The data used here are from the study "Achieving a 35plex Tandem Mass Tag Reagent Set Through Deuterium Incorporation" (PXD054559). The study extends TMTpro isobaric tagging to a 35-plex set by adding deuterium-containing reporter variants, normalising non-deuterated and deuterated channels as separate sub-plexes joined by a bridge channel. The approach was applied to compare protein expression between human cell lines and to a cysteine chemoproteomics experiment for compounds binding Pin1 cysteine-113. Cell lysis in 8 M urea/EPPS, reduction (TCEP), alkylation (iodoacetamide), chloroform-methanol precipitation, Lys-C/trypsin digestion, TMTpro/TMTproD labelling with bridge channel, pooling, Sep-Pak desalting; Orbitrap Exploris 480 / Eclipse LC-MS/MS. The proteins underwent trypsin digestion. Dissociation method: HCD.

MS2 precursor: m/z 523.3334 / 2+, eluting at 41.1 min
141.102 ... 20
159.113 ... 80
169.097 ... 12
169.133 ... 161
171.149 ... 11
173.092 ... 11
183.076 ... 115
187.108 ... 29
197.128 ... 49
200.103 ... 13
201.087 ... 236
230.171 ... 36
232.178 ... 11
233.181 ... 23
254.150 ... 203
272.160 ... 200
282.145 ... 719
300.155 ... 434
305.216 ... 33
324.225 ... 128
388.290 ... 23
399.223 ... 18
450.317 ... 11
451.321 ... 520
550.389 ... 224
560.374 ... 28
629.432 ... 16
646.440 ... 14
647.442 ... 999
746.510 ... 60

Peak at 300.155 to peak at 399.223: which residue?
Spacing 99.068 -> valine (V), residue mass 99.068.

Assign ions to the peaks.
y1 +K(+304.21) at 451.321 | y2 +V at 550.389 | y3 +P at 647.442 | y4 +V at 746.510 | b2 +(+42.01)-AS at 201.087 | b3 +V at 300.155 | b4 +V at 399.223 | y3-H2O at 629.432 | b2-H2O at 183.076 | b3-H2O at 282.145 | a2 at 173.092 | a3 at 272.160 | internal SV-CO at 159.113 | internal SV-H2O at 169.097 | internal VP-CO at 169.133 | internal SV at 187.108 | internal VP at 197.128 | cleaved tag at 305.216

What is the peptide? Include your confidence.
(+42.01)-ASVVPVK(+304.21) (prob. 0.99)

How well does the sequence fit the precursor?
The calculated m/z comes out at 523.3325, for an error of +1.8 ppm.

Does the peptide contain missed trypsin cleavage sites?
There are none.

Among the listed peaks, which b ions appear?
b2, b3 and b4.